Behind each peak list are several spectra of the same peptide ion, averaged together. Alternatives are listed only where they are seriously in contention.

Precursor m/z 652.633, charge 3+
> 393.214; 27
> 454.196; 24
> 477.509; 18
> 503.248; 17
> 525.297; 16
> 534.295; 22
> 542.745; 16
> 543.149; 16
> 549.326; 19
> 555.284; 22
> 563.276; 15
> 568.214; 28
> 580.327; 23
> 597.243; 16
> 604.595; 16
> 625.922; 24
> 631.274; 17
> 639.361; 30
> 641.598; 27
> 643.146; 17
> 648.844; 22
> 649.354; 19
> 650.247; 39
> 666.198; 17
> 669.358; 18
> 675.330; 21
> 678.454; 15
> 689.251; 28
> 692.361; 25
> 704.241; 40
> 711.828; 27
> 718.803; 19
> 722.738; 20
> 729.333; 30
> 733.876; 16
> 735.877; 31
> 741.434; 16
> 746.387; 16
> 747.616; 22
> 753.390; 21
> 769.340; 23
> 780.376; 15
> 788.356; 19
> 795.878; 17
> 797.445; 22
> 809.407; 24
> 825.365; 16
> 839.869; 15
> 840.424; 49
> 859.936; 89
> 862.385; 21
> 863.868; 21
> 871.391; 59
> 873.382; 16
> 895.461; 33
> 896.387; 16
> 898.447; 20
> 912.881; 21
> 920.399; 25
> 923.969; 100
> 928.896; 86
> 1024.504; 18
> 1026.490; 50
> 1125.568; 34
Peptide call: VDGFDC(cam)HVWSNFVFAR (secure, 99%)
Modified residues: carbamidomethylation on C6; Formula: C90H122N24O24S; Theoretical neutral mass: 1954.8785 Da; Explained intensity: 30%; Backbone bonds with an ion: 10 of 15
Peak labels:
| m/z | ion |
|---|---|
| 393.21 | y3 |
| 639.36 | y5 |
| 753.39 | y6 |
| 840.42 | y7 |
| 1026.49 | y8 |
| 1125.57 | y9 |
| 563.28 | y9^2 |
| 711.83 | y11^2 |
| 769.34 | y12^2 |
| 871.39 | y14^2 |
| 928.90 | y15^2 |
| 862.39 | y14-H2O^2 |
| 920.40 | y15-NH3^2 |
| 650.25 | b11-H2O^2 |

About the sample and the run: Sample organism: Zea mays. Fragmentation by CID.